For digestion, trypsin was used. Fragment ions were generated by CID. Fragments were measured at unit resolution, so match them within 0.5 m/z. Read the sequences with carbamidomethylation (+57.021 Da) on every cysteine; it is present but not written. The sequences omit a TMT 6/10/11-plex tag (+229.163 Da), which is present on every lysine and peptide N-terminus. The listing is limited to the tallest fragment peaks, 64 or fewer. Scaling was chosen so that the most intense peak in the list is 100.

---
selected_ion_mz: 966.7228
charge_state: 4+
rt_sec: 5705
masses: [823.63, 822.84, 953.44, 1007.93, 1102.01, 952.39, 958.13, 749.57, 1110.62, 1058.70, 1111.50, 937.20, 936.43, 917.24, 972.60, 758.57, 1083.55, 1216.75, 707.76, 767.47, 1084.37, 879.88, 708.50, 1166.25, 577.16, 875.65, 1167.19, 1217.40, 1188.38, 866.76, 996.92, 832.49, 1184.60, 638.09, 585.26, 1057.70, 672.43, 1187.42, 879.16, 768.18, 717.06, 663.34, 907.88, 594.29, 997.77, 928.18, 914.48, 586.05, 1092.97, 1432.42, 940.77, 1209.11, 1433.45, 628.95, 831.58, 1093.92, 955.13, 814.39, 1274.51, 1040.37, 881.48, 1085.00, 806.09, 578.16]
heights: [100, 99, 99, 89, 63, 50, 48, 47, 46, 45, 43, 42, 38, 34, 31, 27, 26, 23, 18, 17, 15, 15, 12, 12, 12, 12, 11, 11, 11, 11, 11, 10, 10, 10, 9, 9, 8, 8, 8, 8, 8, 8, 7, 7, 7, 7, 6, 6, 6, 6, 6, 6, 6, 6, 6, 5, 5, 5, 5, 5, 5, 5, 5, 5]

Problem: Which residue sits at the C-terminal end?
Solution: K, that is, lysine.

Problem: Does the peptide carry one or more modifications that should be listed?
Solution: None to report.

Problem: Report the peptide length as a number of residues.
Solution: Peptide length = 31 residues.

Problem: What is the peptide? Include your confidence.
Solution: AYITCDSFSSATESTAANIFPVLEDHTSENK
Match probability: 99%

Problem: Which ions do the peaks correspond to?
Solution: b3 577.16; b3 isotope 578.16; b11^2 717.06; y11^2 749.57; b12^2 767.47; b15-H2O^2 917.24; b16-H2O^2 952.39; b6 953.44; b17^2 996.92; y16^2 1007.93; b7 1040.37; b19^2 1110.62; y19^2 1166.25; b8 1187.42; y8 1188.38; y20^2 1216.75; b9 1274.51

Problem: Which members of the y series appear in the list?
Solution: y8, y11, y16, y19 and y20.

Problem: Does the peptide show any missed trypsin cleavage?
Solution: None were missed.